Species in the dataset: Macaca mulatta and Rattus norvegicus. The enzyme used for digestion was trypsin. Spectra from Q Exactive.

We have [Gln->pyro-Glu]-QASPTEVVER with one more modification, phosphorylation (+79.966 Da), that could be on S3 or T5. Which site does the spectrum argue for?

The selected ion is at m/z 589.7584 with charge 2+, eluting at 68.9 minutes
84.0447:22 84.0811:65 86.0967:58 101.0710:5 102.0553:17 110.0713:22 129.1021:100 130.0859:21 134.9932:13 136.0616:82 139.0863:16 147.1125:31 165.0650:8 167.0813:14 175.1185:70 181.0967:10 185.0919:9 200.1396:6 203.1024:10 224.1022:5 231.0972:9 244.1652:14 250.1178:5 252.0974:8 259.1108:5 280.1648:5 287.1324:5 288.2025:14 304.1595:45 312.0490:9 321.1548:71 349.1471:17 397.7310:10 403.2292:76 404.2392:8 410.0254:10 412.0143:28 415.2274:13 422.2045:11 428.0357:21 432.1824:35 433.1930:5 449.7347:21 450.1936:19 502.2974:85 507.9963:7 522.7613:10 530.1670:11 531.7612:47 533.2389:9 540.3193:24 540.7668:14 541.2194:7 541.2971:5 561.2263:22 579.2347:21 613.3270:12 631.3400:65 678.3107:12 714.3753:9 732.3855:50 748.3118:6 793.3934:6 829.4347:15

It sits on S3: [Gln->pyro-Glu]-QAS[Phospho]PTEVVER. y7++ at 415.2274, y6 at 732.3855 and y7 at 829.4347 will fit S3 but will not fit T5.

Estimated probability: 99%
Identified fragments:
mz,ion
502.2974,y4
403.2292,y3
175.1185,y1
631.3400,y5
732.3855,y6
304.1595,y2
84.0447,a1
579.2347,b6-H3PO4
449.7347,y8-H3PO4++
450.1936,b5-H3PO4
102.0553,immonium E
349.1471,b4-H3PO4
829.4347,y7
540.7668,parent-H3PO4++
415.2274,y7++
678.3107,b7-H3PO4
613.3270,y5-H2O
530.1670,b5-H2O
203.1024,internal TE-CO
231.0972,internal TE
714.3753,y6-H2O
165.0650,b2-H2O
252.0974,b3-H3PO4
287.1324,y2-NH3
101.0710,immonium Q